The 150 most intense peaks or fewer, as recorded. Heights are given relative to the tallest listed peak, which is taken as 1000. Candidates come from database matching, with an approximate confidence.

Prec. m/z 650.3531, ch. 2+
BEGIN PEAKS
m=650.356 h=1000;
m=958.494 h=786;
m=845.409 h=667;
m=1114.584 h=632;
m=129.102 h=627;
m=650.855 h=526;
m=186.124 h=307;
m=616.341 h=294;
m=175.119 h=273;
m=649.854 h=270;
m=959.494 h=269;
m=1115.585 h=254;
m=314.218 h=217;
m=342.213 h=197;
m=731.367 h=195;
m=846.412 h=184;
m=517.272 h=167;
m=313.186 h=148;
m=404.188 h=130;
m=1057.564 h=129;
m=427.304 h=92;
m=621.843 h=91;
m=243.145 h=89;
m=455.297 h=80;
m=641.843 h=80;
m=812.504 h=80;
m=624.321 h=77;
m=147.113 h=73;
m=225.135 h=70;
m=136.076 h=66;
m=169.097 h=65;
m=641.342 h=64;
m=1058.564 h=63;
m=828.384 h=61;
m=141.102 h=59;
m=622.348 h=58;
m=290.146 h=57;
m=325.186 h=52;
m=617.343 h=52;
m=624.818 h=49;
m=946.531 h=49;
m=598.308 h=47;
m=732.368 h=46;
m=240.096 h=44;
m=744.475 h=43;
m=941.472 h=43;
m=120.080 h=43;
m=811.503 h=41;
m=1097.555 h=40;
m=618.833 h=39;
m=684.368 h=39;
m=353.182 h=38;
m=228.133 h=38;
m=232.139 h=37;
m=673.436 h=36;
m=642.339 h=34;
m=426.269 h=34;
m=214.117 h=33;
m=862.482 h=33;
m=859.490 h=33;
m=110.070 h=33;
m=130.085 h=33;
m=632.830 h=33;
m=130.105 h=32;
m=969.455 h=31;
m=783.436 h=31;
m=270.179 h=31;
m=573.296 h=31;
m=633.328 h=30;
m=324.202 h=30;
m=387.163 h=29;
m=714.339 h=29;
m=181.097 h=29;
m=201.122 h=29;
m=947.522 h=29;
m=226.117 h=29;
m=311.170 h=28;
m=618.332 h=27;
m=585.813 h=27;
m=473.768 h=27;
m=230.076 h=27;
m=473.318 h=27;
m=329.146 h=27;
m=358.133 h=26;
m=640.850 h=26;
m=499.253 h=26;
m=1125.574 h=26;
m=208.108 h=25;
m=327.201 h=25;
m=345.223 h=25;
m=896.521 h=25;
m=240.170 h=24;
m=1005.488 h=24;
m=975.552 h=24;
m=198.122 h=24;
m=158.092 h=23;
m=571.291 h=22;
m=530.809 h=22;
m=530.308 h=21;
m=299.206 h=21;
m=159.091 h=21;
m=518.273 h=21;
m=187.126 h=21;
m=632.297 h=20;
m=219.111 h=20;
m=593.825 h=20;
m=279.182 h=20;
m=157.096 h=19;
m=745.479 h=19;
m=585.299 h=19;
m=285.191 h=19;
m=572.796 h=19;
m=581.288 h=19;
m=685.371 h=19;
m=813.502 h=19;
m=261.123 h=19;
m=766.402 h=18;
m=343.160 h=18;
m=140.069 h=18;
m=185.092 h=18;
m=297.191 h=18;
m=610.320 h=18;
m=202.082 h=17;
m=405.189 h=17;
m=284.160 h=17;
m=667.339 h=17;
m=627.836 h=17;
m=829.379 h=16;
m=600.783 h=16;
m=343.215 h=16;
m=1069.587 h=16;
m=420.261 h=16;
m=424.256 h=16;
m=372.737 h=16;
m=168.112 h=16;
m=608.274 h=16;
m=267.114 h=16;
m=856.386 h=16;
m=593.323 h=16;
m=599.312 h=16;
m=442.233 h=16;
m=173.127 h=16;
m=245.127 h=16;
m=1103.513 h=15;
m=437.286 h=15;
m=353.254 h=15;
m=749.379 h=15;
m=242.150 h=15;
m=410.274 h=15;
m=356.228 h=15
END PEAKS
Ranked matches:
#1 GKGVINDVINDR, probability 99%
Error: -2.0 ppm; Observed mass: 1298.692 Da; Residues the ladder does not order: none
Fragment annotation:
mz,ion
129.102,int. GV-CO
130.105,int. GV-CO iso1
157.096,int. GV
158.092,y1-NH3
168.112,b2-H2O
169.097,b2-NH3
175.119,y1
186.124,b2
187.126,b2 iso1
202.082,int. ND-CO
225.135,b3-H2O
226.117,b3-NH3
228.133,int. IN
230.076,int. ND
243.145,b3
270.179,int. GVI
285.191,int. KGV
290.146,y2
314.218,a4
324.202,b4-H2O
325.186,b4-NH3
327.201,int. VIN
329.146,int. NDV
342.213,b4
343.160,int. IND
343.215,b4 iso1
387.163,y3-NH3
404.188,y3
405.189,y3 iso1
427.304,a5
437.286,b5-H2O
455.297,b5
517.272,y4
518.273,y4 iso1
616.341,y5
617.343,y5 iso1
621.843,y11²⁺
622.348,y11²⁺ iso1
641.342,prec-H2O²⁺
641.843,prec-NH3²⁺
642.339,prec-NH3²⁺ iso1
650.356,prec²⁺
650.855,prec²⁺ iso1
667.339,b7-NH3
684.368,b7
685.371,b7 iso1
714.339,y6-NH3
731.367,y6
732.368,y6 iso1
766.402,b8-NH3
783.436,b8
828.384,y7-NH3
845.409,y7
846.412,y7 iso1
896.521,b9
941.472,y8-NH3
958.494,y8
959.494,y8 iso1
1057.564,y9
1058.564,y9 iso1
1097.555,y10-NH3
1114.584,y10
1115.585,y10 iso1

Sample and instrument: Sample conditions: run type: standard. MS/MS fragmentation: HCD. The sample consists of synthetic peptides.